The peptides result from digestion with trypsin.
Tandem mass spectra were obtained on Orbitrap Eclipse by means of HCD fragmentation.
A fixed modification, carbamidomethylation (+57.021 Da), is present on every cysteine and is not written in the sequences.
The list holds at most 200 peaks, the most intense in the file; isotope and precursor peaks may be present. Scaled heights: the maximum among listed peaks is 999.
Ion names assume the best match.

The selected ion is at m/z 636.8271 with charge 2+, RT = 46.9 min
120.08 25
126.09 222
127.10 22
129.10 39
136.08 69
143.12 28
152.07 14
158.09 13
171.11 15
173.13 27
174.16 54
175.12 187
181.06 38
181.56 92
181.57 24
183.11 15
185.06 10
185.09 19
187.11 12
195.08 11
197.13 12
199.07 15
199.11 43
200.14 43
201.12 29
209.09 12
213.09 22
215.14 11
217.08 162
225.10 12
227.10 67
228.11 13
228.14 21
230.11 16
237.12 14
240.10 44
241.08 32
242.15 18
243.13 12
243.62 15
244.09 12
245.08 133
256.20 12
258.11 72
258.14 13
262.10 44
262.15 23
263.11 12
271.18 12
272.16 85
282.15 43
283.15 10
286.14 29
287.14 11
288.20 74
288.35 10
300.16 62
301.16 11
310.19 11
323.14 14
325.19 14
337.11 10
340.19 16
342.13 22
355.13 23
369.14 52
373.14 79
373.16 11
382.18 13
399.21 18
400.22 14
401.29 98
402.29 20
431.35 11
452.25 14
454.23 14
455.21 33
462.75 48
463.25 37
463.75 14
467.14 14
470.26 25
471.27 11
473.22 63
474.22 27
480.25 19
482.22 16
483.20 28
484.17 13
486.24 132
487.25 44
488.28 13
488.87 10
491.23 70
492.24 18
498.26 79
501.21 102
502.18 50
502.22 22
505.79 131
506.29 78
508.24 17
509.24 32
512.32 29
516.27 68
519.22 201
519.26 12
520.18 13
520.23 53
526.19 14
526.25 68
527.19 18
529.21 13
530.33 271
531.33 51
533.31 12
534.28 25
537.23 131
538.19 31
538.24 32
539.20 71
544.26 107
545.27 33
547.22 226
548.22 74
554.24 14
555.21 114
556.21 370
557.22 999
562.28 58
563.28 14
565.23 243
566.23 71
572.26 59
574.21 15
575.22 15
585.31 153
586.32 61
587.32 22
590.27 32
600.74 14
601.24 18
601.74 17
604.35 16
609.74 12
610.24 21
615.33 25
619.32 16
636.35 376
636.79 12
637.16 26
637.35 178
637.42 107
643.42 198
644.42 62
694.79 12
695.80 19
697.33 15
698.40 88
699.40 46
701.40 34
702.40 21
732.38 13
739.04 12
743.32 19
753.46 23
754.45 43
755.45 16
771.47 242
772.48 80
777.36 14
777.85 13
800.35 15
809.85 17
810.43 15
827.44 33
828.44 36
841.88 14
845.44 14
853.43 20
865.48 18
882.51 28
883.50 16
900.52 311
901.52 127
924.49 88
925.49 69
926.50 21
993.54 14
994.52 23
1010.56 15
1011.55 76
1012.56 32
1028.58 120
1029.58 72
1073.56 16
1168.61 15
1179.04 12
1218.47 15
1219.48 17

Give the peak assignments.
y1-NH3 (158.09) | y1 (175.12) | a2 (217.08) | b2 (245.08) | y2-NH3 (271.18) | y2 (288.20) | b3-H2O (355.13) | b3 (373.14) | y3 (401.29) | y3 13C (402.29) | b4-H2O (484.17) | b4 (502.18) | y8-H2O++ (505.79) | y8-H2O++ 13C (506.29) | y4-H2O (512.32) | y4 (530.33) | y4 13C (531.33) | y5 (643.42) | y5 13C (644.42) | b6 (743.32) | y6-H2O (753.46) | y6-NH3 (754.45) | y6 (771.47) | y6 13C (772.48) | y7-H2O (882.51) | y7 (900.52) | y7 13C (901.52) | y8-H2O (1010.56) | y8-NH3 (1011.55) | y8-NH3 13C (1012.56) | y8 (1028.58) | y8 13C (1029.58)

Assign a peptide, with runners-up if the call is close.
DEQEQIELIR
Reliability: very high, 99%
Runners-up: n/a

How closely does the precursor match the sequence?
Computed m/z 636.8251, giving +3.1 ppm error.

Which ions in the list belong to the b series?
b2, b3, b4 and b6.

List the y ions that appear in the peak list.
y1, y2, y3, y4, y5, y6, y7 and y8.

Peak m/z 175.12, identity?
m/z 175.12 is assigned as y1, that is, the last residue (R), charge 1+.